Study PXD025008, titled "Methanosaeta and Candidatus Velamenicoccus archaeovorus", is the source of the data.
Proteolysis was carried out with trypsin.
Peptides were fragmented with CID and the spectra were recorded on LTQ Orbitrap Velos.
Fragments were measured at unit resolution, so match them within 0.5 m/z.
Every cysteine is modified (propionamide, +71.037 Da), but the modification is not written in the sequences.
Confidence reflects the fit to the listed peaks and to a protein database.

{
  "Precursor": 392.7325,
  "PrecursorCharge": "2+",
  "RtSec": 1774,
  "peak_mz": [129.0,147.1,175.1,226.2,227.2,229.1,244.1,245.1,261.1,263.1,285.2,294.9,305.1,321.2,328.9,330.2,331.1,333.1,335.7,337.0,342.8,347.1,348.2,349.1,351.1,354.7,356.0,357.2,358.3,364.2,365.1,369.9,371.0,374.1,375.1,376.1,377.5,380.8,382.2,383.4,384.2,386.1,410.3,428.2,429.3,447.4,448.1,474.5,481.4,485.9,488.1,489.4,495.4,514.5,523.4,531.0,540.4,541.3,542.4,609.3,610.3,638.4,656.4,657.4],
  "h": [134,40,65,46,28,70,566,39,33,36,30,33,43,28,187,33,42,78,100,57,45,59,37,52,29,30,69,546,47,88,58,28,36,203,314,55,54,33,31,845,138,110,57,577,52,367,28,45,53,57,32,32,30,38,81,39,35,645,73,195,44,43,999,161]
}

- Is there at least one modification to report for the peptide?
  No, nothing to report.

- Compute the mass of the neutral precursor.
  M = (m/z − 1.00728) × 2 = 783.450 Da.

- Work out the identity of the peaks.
  147.1,y1
541.3,y5
656.4,y6
328.9,y6²⁺
364.2,y7²⁺
129.0,b2
244.1,y2 or b3
357.2,y3 or b4
428.2,y4 or b5
523.4,b6-H2O or y5-H2O
383.4,precursor-H2O²⁺
542.4,y5 13C
657.4,y6 13C

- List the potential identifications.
  GADLALPK
Match confidence: very strong
Next best: none

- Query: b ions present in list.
  b2.